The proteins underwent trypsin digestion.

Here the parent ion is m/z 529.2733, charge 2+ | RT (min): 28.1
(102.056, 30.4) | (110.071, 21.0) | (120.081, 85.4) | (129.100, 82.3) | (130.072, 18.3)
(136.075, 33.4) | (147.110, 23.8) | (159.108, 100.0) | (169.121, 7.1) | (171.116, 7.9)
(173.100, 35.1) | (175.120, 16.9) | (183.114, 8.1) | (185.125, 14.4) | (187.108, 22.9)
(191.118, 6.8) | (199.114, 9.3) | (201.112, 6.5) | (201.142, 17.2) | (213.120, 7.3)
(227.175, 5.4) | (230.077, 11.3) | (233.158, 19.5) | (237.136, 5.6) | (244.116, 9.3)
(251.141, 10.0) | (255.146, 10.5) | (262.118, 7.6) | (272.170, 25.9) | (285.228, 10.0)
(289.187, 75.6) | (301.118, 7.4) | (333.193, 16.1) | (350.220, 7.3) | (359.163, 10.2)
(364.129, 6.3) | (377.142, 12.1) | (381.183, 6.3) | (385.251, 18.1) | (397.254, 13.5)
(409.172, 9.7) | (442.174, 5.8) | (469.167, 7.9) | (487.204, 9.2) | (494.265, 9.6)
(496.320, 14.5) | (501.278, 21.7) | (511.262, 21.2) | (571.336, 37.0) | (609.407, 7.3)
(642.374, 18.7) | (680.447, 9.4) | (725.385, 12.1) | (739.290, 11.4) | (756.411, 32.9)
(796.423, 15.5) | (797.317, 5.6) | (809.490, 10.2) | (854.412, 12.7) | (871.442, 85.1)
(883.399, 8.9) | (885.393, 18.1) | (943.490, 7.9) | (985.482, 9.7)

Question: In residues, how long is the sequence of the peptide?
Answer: Its length is 9 residues.

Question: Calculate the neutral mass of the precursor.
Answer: With 1.00728 as the proton mass, (m/z − 1.00728) × 2 = 1056.532 Da.

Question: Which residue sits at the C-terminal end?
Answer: Residue: arginine (R).

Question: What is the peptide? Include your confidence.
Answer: SVDNAWLPR (fairly confident); alternatively SVDNAWIPR (doubtful)
Leucine and isoleucine cannot be told apart here.

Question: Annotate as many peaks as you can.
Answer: [(175.120, "y1"), (272.170, "y2"), (385.251, "y3"), (571.336, "y4"), (642.374, "y5"), (756.411, "y6"), (871.442, "y7"), (187.108, "b2"), (255.146, "y2-NH3"), (854.412, "y7-NH3")]